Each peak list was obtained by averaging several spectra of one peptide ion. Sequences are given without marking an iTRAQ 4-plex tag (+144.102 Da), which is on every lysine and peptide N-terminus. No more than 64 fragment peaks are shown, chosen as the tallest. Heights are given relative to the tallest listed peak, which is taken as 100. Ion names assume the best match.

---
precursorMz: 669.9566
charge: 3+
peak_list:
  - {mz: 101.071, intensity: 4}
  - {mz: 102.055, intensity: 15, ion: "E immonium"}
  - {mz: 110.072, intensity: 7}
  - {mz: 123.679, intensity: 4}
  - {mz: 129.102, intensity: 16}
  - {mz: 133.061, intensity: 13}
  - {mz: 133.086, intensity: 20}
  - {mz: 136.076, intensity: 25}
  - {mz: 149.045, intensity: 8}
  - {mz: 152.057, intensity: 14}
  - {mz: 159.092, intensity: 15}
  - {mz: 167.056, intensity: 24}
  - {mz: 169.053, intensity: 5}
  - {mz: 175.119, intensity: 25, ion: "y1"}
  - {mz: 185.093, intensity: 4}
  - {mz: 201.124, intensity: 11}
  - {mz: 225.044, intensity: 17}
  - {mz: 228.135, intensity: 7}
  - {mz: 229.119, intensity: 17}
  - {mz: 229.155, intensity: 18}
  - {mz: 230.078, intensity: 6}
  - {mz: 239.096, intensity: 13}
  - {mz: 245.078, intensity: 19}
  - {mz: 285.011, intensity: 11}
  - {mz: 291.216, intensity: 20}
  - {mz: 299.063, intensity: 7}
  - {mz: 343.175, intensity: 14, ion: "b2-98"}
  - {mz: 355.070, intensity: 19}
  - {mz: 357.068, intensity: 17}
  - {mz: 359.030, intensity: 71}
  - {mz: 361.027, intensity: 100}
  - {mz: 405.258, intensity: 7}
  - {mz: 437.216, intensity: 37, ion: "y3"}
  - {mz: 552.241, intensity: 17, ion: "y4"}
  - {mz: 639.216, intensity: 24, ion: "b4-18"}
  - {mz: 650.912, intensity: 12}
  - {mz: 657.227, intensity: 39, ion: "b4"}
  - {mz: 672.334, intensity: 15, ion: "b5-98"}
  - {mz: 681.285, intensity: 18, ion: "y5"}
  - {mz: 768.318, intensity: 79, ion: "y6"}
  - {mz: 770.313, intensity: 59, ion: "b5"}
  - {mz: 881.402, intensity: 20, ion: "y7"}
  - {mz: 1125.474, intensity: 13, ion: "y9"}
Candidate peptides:
#1 S(+79.97)ESELIDELSEDFDR [75%]
#2 SES(+79.97)ELIDELSEDFDR [20%]
Same sequence; the site is what is uncertain.

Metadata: Source organism: Plasmodium falciparum. Method used for fragmentation: HCD.